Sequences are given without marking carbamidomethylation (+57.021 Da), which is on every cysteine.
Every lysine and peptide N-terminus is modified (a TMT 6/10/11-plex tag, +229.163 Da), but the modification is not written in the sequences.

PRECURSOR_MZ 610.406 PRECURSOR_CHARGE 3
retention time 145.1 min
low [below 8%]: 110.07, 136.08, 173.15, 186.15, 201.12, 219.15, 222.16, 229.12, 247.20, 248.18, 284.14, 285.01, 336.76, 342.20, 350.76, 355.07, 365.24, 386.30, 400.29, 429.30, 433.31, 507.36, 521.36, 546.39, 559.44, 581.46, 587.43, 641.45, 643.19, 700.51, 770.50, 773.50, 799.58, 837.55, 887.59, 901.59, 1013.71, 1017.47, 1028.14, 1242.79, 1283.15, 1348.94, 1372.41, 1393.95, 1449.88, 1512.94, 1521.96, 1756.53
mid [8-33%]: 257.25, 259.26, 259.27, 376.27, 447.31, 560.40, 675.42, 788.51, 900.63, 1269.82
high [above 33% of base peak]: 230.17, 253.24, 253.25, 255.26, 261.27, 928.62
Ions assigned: y1 +K = 376.27; y2 +A = 447.31; y3 +L = 560.40; y4 +D = 675.42; y5 +I = 788.51; y6 +I = 901.59; y9 +LVE = 1242.79; b1 +K = 587.43; b2 +L = 700.51; b2^2 = 350.76; b3 +V = 799.58; b3^2 = 400.29; b4 +E = 928.62; b5^2 +I = 521.36; b7 +ID = 1269.82; y2-H2O = 429.30; y5-H2O = 770.50; a1 = 559.44; a4 = 900.63; int(LVE) = 342.20; intact tag = 230.17
Suggested sequence: KLVEIIDLAK (near certain)
Theoretical neutral mass: 1828.2006 Da
Share of listed intensity explained: 35%
Bond coverage: 9 of 9
Measured neutral mass: 1828.196 Da
Residues whose order the peaks leave open: none

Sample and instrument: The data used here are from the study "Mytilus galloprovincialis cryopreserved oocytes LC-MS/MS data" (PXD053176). Species sampled: Mytilus galloprovincialis. The sample: material: oocytes; multiplexed conditions: seawater control, DMSO 1.5 M, ethylene glycol 1.5 M, each cryoprotectant with flash freezing or monitored slow freezing; fraction: 7. Proteins were subjected to digestion with trypsin. Note that the instrument was LTQ Orbitrap Elite.